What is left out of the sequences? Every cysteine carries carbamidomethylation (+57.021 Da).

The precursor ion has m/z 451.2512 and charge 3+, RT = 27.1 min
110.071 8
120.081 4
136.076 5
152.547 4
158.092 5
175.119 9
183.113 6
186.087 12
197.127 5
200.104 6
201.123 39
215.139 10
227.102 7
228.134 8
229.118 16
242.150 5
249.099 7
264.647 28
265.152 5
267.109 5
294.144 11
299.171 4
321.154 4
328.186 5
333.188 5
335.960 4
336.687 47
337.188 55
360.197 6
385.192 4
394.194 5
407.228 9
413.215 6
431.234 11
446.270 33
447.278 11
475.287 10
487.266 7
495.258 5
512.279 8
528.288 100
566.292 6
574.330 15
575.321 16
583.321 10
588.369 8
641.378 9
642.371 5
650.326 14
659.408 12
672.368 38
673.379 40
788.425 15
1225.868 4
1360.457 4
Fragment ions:
ion	m/z
y1	175.119
y3	360.197
y4	431.234
y5	528.288
y5^2	264.647
y6	641.378
b2	186.087
b4	413.215
b5	512.279
b6	583.321
y11-NH3^2	575.321
b5-NH3	495.258
b6-NH3	566.292
a2	158.092
int(QVA)	299.171
Top candidate: ANVQVAQLPAQGR
Reliability: near certain, 99%
Also possible: -
Elemental formula: C57H98N20O18
Calculated mass: 1350.7368 Da
Mass error: -3.7 ppm
Share of listed intensity explained: 32%
Bonds covered: 9 of 12
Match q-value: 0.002
Source protein: Neutrophil elastase (ELANE, P08246)
Order not shown by the fragments: A1-N2, V3-Q4, Q11-G12

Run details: This sample is of Homo sapiens origin. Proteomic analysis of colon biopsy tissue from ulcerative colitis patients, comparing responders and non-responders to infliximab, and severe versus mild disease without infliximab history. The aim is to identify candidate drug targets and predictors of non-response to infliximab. Conditions of this sample: material: colon biopsy tissue; clinical group: severe ulcerative colitis; treatment: none (no infliximab history). Protein digestion was performed with trypsin. How were the spectra acquired? On Orbitrap Exploris 480, using HCD.